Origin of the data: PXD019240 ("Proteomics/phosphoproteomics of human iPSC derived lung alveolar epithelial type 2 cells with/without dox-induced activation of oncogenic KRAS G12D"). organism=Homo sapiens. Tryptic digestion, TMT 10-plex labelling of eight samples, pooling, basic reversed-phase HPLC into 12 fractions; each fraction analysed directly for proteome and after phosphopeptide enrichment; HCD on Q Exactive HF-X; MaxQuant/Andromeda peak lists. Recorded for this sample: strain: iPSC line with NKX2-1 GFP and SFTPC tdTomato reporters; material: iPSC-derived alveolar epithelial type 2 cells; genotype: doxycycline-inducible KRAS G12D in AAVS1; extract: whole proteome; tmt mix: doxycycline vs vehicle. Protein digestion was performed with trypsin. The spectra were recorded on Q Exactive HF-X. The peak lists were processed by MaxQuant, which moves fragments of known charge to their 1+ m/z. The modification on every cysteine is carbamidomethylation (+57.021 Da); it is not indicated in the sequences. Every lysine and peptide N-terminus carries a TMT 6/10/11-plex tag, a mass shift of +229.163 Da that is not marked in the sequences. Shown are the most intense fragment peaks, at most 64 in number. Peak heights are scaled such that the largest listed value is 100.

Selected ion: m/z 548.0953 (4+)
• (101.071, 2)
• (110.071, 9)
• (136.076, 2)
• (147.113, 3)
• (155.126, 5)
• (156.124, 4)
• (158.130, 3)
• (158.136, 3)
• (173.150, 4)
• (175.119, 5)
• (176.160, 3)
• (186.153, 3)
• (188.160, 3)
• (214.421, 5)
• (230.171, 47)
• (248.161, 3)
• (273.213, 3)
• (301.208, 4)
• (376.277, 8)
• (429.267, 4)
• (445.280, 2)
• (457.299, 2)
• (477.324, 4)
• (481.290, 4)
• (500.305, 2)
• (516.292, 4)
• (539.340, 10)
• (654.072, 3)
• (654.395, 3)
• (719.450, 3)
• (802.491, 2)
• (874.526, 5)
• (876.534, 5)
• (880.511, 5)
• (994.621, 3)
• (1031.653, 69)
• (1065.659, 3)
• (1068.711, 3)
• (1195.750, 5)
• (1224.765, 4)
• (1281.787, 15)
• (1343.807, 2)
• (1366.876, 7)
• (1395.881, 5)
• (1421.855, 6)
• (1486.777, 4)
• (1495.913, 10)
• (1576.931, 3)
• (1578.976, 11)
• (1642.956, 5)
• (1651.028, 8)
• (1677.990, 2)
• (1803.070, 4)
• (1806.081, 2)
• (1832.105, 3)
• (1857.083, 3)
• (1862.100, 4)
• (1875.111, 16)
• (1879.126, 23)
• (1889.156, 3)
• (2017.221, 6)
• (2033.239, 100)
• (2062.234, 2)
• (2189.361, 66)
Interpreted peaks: 101.071 -> imm(Q) | 110.071 -> imm(H) | 136.076 -> imm(Y) | 230.171 -> intact tag | 273.213 -> a1 | 301.208 -> b1 | 376.277 -> y1 | 429.267 -> b2 | 500.305 -> b3 | 539.340 -> y2 | 994.621 -> b5 | 1065.659 -> b6 | 1195.750 -> y6 | 1651.028 -> b9 | 1889.156 -> y10 | 2189.361 -> precursor
Proposed peptide: AQAHKALKDYK
ID confidence: 0.90
Elemental formula: C89[13C]16H173N21[15N]4O24; Error: +0.8 ppm; Share of listed intensity explained: 31%; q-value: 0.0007; Protein: Mitochondrial import receptor subunit TOM34 (TOMM34, Q15785); Residues: 268-278; Order not fixed by the main ion series: H4-K5, L7-D9